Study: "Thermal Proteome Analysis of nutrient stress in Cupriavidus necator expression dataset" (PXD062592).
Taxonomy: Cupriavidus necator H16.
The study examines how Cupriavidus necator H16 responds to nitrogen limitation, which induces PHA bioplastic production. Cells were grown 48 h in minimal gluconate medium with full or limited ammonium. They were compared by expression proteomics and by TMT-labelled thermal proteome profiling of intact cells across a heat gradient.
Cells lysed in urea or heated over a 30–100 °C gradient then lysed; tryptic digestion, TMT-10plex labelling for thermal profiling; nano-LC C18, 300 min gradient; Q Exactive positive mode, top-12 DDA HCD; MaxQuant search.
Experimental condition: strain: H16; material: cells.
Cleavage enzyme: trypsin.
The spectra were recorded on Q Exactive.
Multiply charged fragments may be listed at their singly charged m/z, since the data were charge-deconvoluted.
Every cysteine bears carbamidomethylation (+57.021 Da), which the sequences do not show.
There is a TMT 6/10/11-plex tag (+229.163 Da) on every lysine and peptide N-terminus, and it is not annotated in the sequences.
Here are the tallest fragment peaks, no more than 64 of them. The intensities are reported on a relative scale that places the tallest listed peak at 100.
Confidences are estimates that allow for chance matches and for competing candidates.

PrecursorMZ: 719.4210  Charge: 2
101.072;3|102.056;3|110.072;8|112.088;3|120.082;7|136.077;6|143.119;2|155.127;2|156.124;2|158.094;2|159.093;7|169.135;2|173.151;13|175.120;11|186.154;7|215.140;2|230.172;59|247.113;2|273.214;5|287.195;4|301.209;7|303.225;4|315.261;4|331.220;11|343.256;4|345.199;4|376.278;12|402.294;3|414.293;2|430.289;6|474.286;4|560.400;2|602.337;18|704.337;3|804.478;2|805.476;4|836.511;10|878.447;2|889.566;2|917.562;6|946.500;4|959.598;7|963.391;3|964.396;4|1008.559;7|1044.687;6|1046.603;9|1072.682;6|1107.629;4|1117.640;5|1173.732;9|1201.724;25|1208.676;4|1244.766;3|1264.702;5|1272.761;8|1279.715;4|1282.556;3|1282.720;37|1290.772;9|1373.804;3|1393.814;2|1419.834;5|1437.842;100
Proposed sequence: TVGDKLEAF (near certain, 99%)
Calculated monoisotopic mass: 1436.8281 Da
Intensity explained: 56%
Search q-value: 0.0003
From protein: Alkyl hydroperoxide reductase C (H16_A1460, Q0KBM6)
Measured neutral mass: 1436.827 Da
Peptide ends: one end was not made by the enzyme
Stretches of unproven order: G3-D4
Identified fragments: 836.511 [y5] | 1008.559 [y7 +GD] | 1107.629 [y8 +V] | 331.220 [b1 +T] | 430.289 [b2 +V] | 602.337 [b4 +GD] | 959.598 [b5 +K] | 1072.682 [b6 +L] | 1201.724 [b7 +E] | 1272.761 [b8 +A] | 303.225 [a1] | 402.294 [a2] | 1044.687 [a6] | 1173.732 [a7] | 1244.766 [a8] | 1437.842 [parent] | 102.056 [Imm-E] | 120.082 [Imm-F] | 230.172 [whole tag]